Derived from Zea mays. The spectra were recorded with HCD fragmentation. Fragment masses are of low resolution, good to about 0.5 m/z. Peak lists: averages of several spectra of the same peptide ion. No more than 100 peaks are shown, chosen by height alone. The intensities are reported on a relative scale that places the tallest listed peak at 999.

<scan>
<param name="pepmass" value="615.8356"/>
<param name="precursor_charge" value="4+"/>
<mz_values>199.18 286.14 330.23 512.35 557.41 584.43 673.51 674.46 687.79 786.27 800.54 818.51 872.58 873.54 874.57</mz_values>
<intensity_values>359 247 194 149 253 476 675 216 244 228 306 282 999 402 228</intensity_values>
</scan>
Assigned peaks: y8 at 872.58, b5 at 584.43, b7 +SF at 818.51, b12^2 at 687.79, y3-17 at 330.23, y5-18 at 557.41, b7-18 at 800.54, b14-18^2 at 786.27, y8 M+1 at 873.54
Rank 1: FHSVISFKPTMVTILSPEVAEK 0.60; or other 0.40